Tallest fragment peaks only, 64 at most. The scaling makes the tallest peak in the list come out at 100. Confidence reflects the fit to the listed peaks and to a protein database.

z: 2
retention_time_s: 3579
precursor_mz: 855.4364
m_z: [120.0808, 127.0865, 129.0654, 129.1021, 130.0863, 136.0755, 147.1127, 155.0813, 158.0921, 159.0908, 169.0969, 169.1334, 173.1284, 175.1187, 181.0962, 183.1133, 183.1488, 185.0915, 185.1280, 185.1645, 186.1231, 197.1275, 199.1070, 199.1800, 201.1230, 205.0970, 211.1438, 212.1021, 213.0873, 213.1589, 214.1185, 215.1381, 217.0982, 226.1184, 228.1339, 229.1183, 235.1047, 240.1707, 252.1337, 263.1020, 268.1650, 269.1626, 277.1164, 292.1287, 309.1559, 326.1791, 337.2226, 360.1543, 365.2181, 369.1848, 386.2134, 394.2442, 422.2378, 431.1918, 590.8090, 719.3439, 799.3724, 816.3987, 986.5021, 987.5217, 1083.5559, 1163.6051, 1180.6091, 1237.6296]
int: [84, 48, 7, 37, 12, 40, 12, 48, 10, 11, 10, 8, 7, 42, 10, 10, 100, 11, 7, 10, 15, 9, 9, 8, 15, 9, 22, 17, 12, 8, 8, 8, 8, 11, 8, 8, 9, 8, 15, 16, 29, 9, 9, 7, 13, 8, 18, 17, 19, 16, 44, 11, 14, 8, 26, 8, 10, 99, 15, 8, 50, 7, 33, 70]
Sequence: FDPIGPPGLPGFEPNR
Match probability: 99%
Modified residues: none
Molecular formula: C80H116N20O22
Calculated mass: 1708.8573 Da
Share of listed intensity explained: 71%
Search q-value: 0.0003
Peak identities: 175.12 y1, 386.21 y3, 719.34 y6, 816.40 y7, 986.50 y9, 1083.56 y10, 1180.61 y11, 590.81 y11^2+, 1237.63 y12, 263.10 b2, 360.15 b3, 158.09 y1-NH3, 369.18 y3-NH3, 799.37 y7-NH3, 235.10 a2, 127.09 int. GP-CO, 155.08 int. GP, 183.15 int. PI-CO, 185.09 int. DP-CO, 205.10 int. GF, 211.14 int. PI, 212.10 int. PN, 213.09 int. DP, 252.13 int. GPP, 268.17 int. PIG, 277.12 int. FE, 309.16 int. GPPG, 365.22 int. PIGP, 422.24 int. PGLPG, 431.19 int. PGFE, 120.08 Imm-F

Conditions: Proteins were digested with trypsin. MS/MS fragmentation: HCD.